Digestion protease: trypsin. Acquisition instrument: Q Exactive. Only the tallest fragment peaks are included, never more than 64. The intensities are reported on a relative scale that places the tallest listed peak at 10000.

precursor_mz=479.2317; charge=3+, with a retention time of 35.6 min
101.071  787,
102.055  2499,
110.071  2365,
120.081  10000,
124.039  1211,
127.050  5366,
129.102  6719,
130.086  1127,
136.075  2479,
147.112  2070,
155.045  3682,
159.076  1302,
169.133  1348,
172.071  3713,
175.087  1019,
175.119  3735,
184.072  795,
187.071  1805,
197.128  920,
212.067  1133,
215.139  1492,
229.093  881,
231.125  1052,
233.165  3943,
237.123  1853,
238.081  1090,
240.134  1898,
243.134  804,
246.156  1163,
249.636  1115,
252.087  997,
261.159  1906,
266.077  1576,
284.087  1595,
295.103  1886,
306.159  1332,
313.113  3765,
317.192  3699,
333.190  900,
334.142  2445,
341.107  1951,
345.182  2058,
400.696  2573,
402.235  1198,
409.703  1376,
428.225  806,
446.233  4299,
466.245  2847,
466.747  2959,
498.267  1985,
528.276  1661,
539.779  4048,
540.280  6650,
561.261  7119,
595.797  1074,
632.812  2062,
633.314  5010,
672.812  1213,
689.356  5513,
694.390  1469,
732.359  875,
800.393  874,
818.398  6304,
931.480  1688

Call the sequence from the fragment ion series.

The precursor's neutral mass is 1434.673 Da, given m/z 479.2317 and charge 3+.

From the C-terminus, the y series, with water plus one proton (19.018) as its origin:
y1 175.119: +156.101 = R
y2 246.156: +71.037 = A
y3 317.192: +71.036 = A
y4 446.233: +129.041 = E
y5 561.261: +115.028 = D
y6 689.356: +128.095 = K
y7 818.398: +129.042 = E
y8 931.480: +113.082 = L/I
How far from the last y ion to MH+? 504.20 = a gap, left open

Stepping through the b ions from the N-terminus, beginning from a proton (1.007):
b2 172.071: +171.064 = a gap that fits G + N (order open)
b3 229.093: +57.022 = G

b 229.093 plus y 931.480 differs from the neutral mass plus two protons by 276.11 = a gap that fits E + F (order open)

Partial sequence: <171.064>G<276.11>LEKDEAAR. L is written for L/I.

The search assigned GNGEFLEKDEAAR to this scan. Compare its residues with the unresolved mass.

The gap of 171.064 is GN, calculated 171.064.
The gap of 276.11 is EF, calculated 276.111.
The whole peptide comes to 1434.674 Da, against 1434.673 measured.

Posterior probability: 0.99
Peak labels: 102.055 is E immonium; 120.081 is F immonium; 155.045 is b_2-NH3; 159.076 is GE-CO internal; 172.071 is b_2; 175.119 is y_1; 187.071 is GE internal; 212.067 is b_3-NH3; 215.139 is LE-CO internal; 229.093 is b_3; 233.165 is FL-CO internal; 243.134 is LE internal; 246.156 is y_2; 261.159 is FL internal; 317.192 is y_3; 334.142 is GEF internal; 341.107 is b_4-NH3; 345.182 is y_6 2+; 400.696 is y_7-H2O 2+; 409.703 is y_7 2+; 428.225 is y_4-H2O; 446.233 is y_4; 466.245 is y_8 2+; 466.747 is y_8 2+ 13C; 539.779 is y_9 2+; 561.261 is y_5; 632.812 is y_11 2+; 689.356 is y_6; 800.393 is y_7-H2O; 818.398 is y_7; 931.480 is y_8